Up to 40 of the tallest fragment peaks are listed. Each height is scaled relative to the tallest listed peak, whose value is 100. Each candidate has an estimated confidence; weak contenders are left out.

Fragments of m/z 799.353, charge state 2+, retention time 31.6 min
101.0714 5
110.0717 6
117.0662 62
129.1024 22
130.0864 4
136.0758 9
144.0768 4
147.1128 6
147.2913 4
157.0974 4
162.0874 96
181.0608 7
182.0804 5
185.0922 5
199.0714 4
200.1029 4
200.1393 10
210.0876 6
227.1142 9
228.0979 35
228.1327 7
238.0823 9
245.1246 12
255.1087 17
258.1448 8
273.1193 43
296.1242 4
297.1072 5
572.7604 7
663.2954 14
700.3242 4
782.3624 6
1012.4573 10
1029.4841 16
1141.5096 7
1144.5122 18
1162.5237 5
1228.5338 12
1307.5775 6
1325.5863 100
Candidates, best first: {"[Carbamidomethyl]-SQPSETERLTDDY": "75%"}
Neutral mass: 1596.691 Da
Explained peaks: {"182.0804": "y1 +Y", "297.1072": "y2 +D", "782.3624": "y6", "1012.4573": "y8 +TE", "1141.5096": "y9 +E", "1228.5338": "y10 +S", "1325.5863": "y11 +P", "663.2954": "y11²⁺", "273.1193": "b2 +[Carbamidomethyl]-SQ", "1307.5775": "y11-H2O", "255.1087": "b2-H2O", "117.0662": "a1", "245.1246": "a2", "157.0974": "int. PS-CO", "185.0922": "int. PS", "700.3242": "int. PSETER", "101.0714": "imm. Q", "136.0758": "imm. Y"}

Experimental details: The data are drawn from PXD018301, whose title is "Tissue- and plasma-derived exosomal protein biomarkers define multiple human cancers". Species in the dataset: Homo sapiens and Mus musculus. The sample: strain: 4T1 (breast cancer cell line); material: exosomes from cell culture supernatant; extract: sequential ultracentrifugation, tryptic digest. Protein cleavage by trypsin. Fragmentation used: HCD.